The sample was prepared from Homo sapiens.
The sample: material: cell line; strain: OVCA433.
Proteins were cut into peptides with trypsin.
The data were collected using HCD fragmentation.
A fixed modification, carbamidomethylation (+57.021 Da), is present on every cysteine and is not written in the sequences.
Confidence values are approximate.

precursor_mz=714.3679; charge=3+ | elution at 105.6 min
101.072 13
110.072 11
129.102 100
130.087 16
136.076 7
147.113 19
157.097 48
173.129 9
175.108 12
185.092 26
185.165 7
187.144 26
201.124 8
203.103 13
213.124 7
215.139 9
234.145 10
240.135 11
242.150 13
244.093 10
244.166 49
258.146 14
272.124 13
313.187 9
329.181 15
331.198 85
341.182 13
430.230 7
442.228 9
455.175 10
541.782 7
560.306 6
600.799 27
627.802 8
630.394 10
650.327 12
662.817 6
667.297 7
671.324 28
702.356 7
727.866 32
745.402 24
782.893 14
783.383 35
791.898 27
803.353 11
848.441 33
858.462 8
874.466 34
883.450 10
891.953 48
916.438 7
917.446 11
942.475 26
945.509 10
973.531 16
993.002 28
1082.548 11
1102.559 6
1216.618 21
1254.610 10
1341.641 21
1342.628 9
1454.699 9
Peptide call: GVTTSLQISGDHSINATQPSK, 0.99
Molecular formula: C89H149N27O34
Precursor mass error: +2.7 ppm
Intensity explained: 70%
Bond coverage: 15 of 20
Species: Homo sapiens
Observed mass: 2140.082 Da
Residues the ladder does not order: G1-V2, G10-D11, I14-A16, T17-Q18
Ions assigned: 129.102 -> a2, 331.198 -> y3, 157.097 -> b2, 891.953 -> y17++, 783.383 -> y15-NH3++, 848.441 -> y16++, 727.866 -> y14++, 671.324 -> y13++, 993.002 -> y19++, 791.898 -> y15++, 185.092 -> internal-PS, 942.475 -> y18++, 1341.641 -> y13, 147.113 -> y1, 130.087 -> y1-NH3, 329.181 -> internal-SLQ, 258.146 -> b3, 782.893 -> b16-NH3++, 341.182 -> b4-H2O, 203.103 -> internal-TT, 101.072 -> imm(Q), 242.150 -> internal-LQ, 175.108 -> internal-TT-CO, 110.072 -> imm(H), 240.135 -> b3-H2O, 1082.548 -> y10, 883.450 -> y17-NH3++, 234.145 -> y2, 945.509 -> y9, 1254.610 -> y12, 173.129 -> internal-VT-CO, 442.228 -> y4-NH3, 313.187 -> y3-H2O, 627.802 -> y12++, 858.462 -> y8, 201.124 -> internal-VT, 541.782 -> y10++, 430.230 -> internal-TSLQ, 662.817 -> y13-NH3++, 560.306 -> y5